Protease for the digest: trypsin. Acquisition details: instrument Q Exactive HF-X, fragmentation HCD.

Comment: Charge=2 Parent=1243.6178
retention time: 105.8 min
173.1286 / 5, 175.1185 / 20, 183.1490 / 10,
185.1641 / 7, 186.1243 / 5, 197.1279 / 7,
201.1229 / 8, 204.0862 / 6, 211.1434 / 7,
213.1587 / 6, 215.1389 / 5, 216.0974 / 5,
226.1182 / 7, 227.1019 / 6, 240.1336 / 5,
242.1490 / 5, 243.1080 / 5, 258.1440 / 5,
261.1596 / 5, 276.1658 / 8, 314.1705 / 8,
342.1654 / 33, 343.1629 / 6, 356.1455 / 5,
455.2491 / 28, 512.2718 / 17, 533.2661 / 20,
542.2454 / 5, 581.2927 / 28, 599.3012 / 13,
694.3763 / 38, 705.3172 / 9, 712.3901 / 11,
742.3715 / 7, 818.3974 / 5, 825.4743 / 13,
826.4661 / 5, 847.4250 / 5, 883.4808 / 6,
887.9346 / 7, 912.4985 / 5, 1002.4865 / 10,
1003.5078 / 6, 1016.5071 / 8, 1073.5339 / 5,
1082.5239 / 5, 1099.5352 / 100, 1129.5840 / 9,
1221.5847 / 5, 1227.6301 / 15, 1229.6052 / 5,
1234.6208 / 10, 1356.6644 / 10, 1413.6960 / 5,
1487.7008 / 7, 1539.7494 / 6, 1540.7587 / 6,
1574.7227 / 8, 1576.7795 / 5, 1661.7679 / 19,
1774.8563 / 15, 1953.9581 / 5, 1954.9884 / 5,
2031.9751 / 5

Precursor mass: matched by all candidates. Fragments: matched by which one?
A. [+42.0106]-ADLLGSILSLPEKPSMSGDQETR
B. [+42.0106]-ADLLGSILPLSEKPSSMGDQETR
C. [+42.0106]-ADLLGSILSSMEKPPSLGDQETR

Option: C; peptide: [+42.0106]-ADLLGSILSSMEKPPSLGDQETR.

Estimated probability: 0.90
Fragment annotation: int(SI-CO) at 173.1286 | y_1 at 175.1185 | int(SI) at 201.1229 | int(EK-H2O) at 240.1336 | int(EK) at 258.1440 | y_2 at 276.1658 | a_3 at 314.1705 | b_3 at 342.1654 | b_4 at 455.2491 | b_5 at 512.2718 | y_4 at 533.2661 | b_6-H2O at 581.2927 | b_6 at 599.3012 | b_7-H2O at 694.3763 | y_6 at 705.3172 | b_7 at 712.3901 | y_7 at 818.3974 | b_8 at 825.4743 | y_16++ at 887.9346 | b_9 at 912.4985 | y_9 at 1002.4865 | y_19++ at 1016.5071 | y_10-NH3 at 1082.5239 | y_10 at 1099.5352 | y_21++ at 1129.5840 | y_11 at 1227.6301 | precursor-H2O++ at 1234.6208 | y_12 at 1356.6644 | y_13 at 1487.7008 | y_14 at 1574.7227 | y_15 at 1661.7679 | y_16 at 1774.8563 | b_19 at 1953.9581 | y_19 at 2031.9751